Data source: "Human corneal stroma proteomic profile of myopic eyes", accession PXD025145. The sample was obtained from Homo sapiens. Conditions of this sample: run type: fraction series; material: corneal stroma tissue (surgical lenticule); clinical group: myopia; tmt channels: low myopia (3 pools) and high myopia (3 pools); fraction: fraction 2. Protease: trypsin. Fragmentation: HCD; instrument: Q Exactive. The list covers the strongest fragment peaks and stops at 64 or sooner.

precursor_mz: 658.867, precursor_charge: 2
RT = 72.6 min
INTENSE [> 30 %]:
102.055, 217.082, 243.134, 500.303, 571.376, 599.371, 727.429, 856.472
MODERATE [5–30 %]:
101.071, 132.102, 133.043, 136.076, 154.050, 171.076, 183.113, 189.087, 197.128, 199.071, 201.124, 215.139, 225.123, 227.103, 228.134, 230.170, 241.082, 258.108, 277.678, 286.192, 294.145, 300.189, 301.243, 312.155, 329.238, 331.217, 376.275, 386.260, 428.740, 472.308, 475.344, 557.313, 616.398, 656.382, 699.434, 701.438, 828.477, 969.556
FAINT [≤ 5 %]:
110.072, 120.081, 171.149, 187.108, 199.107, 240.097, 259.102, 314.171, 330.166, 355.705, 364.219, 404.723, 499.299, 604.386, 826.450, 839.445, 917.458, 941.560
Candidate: (tmt)-VGNVQELSEL
Reliability: confident
Formula: C54[13C]4H98N13[15N]O20; Calculated monoisotopic mass: 1315.7186 Da; Backbone bonds with an ion: 8 of 9; Organism: Homo sapiens; Precursor neutral mass: 1315.719 Da; Peptide ends: one end was not made by the enzyme; Order taken from the database: S8-E9
Ion assignments:
mz,ion
132.10,y1
329.24,b1
386.26,b2
500.30,b3
599.37,b4
727.43,b5
856.47,b6
969.56,b7
243.13,y2-H2O
330.17,y3-H2O
839.45,b6-NH3
301.24,a1
472.31,a3
571.38,a4
699.43,a5
828.48,a6
941.56,a7
183.11,LS-H2O internal
189.09,SE-CO internal
199.07,SE-H2O internal
201.12,LS internal
217.08,SE internal
228.13,VQ internal
240.10,QE-H2O internal
258.11,QE internal
101.07,Imm-Q
102.06,Imm-E
230.17,cleaved tag